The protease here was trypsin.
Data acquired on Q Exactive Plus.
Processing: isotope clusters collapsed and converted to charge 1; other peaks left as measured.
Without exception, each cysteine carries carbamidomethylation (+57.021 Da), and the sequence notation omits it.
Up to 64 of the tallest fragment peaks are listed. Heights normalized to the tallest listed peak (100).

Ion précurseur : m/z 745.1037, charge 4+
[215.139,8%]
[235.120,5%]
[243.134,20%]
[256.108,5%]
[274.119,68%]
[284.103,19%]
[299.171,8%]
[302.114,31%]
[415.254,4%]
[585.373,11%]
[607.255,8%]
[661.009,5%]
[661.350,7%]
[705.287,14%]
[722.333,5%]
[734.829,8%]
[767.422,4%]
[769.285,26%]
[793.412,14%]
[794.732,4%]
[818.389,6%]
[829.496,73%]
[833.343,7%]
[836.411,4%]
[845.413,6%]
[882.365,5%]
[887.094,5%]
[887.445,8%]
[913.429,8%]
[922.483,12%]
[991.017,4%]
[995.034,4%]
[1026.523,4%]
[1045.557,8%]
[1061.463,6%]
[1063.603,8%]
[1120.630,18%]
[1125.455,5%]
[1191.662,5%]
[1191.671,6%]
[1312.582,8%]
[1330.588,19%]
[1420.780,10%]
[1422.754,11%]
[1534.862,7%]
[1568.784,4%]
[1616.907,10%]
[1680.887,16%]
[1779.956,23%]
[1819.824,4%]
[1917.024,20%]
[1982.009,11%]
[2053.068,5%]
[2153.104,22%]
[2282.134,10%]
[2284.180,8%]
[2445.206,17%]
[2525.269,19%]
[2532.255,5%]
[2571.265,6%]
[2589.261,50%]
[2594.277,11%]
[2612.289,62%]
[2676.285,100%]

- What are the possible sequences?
  DWSGSYETAHYM(ox)LGTAAGPHPFPTIVR
Estimated probability: 99%
Not ruled out: -

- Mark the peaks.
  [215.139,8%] int TI
[235.120,5%] int PH
[243.134,20%] ?
[256.108,5%] ?
[274.119,68%] a2
[284.103,19%] b2-H2O
[299.171,8%] ?
[302.114,31%] b2
[415.254,4%] y7++
[585.373,11%] y5
[607.255,8%] ?
[661.009,5%] y18+++
[661.350,7%] ?
[705.287,14%] ?
[722.333,5%] ?
[734.829,8%] ?
[767.422,4%] y15++
[769.285,26%] ?
[793.412,14%] ?
[794.732,4%] ?
[818.389,6%] ?
[829.496,73%] y7
[833.343,7%] ?
[836.411,4%] ?
[845.413,6%] ?
[882.365,5%] ?
[887.094,5%] ?
[887.445,8%] ?
[913.429,8%] ?
[922.483,12%] y17++
[991.017,4%] y18++
[995.034,4%] ?
[1026.523,4%] y19++
[1045.557,8%] ?
[1061.463,6%] ?
[1063.603,8%] y9
[1120.630,18%] y10
[1125.455,5%] ?
[1191.662,5%] y11
[1191.671,6%] ?
[1312.582,8%] ?
[1330.588,19%] ?
[1420.780,10%] y14
[1422.754,11%] ?
[1534.862,7%] ?
[1568.784,4%] ?
[1616.907,10%] ?
[1680.887,16%] y16
[1779.956,23%] y17-CH4SO
[1819.824,4%] ?
[1917.024,20%] y18-CH4SO
[1982.009,11%] ?
[2053.068,5%] ?
[2153.104,22%] y20
[2282.134,10%] y21
[2284.180,8%] ?
[2445.206,17%] y22
[2525.269,19%] y24-CH4SO
[2532.255,5%] y23
[2571.265,6%] y24-H2O
[2589.261,50%] y24
[2594.277,11%] ?
[2612.289,62%] y25-CH4SO
[2676.285,100%] y25

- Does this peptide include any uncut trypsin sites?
  Missed cleavages: none.

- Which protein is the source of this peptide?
  Tryptophan synthase beta chain (trpB, A0AB37VIP6), residues 176 to 202; it is shared, with other genes numbering 1.

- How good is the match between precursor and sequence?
  The computed m/z is 745.1039; the error is therefore -0.3 ppm.

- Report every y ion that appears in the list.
  y5, y7, y9, y10, y11, y14, y15, y16, y17, y18, y19, y20, y21, y22, y23, y24 and y25.